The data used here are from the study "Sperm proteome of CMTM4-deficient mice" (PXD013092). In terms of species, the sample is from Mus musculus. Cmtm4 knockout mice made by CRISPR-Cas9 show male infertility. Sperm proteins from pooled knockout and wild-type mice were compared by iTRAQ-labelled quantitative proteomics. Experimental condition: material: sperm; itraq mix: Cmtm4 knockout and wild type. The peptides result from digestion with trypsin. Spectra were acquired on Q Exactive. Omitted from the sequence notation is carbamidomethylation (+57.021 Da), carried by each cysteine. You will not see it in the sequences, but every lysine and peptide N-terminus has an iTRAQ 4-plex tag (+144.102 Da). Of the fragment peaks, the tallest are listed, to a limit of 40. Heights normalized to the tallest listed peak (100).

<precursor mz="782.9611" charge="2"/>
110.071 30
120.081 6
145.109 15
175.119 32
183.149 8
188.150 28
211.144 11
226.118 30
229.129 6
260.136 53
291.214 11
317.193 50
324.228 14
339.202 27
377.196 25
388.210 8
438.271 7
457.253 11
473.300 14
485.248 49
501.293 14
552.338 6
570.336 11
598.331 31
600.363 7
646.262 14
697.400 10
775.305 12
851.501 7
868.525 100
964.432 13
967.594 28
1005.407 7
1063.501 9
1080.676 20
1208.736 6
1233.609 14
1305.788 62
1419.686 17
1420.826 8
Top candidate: DPQLVPILIDAAR (firm)
Monoisotopic mass: 1563.9106 Da
Backbone bonds with an ion: 7 of 12
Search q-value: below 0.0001
Protein's organism: Mus musculus
Stretches of unproven order: P6-D10
Ion assignments:
tag ion: 145.109
y1: 175.119
internal PI-CO: 183.149
internal PI: 211.144
internal PQ: 226.118
y2-NH3: 229.129
b1: 260.136
y3: 317.193
internal PIL: 324.228
internal PQL: 339.202
internal PQLV: 438.271
a3: 457.253
b3: 485.248
internal PILID: 552.338
a4: 570.336
b4: 598.331
b5: 697.400
y8-NH3: 851.501
y8: 868.525
y9: 967.594
y10: 1080.676
y11: 1208.736
y12: 1305.788